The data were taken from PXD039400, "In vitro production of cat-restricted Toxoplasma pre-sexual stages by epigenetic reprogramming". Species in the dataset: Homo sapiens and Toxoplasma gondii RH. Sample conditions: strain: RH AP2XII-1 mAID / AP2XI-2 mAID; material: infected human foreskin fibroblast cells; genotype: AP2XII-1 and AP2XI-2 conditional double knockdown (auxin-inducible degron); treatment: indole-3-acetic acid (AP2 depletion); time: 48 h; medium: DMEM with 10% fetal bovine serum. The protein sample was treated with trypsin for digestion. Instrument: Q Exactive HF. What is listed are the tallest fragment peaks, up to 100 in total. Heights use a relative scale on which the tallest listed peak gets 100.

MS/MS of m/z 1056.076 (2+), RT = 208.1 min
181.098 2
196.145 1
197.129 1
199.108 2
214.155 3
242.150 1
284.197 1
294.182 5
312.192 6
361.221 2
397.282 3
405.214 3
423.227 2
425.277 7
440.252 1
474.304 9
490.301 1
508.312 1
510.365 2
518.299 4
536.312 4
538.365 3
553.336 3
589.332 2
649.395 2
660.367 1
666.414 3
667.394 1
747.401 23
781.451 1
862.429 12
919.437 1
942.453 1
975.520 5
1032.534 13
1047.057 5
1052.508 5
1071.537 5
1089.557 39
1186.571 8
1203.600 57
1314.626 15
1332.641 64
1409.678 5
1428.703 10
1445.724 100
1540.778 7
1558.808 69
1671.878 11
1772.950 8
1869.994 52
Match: QIPTIILENGGLDSADIVSR (confident)
Mods: none
Chemical formula: C91H155N25O32
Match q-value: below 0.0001
Species: Toxoplasma gondii
Observed mass: 2110.137 Da
Order taken from the database: Q1-I2, V18-R20
Annotated peaks: 361.221 y3; 474.304 y4; 589.332 y5; 660.367 y6; 747.401 y7; 862.429 y8; 975.520 y9; 1032.534 y10; 1089.557 y11; 1203.600 y12; 1332.641 y13; 1445.724 y14; 1558.808 y15; 1772.950 y17; 1869.994 y18; 242.150 b2; 440.252 b4; 553.336 b5; 666.414 b6; 1071.537 y11-H2O; 1186.571 y12-NH3; 1314.626 y13-H2O; 1428.703 y14-NH3; 423.227 b4-NH3; 536.312 b5-NH3; 649.395 b6-NH3; 214.155 a2; 181.098 internal PT-H2O; 199.108 internal PT; 294.182 internal IPT-H2O; 312.192 internal IPT; 425.277 internal IPTI; 538.365 internal PTIIL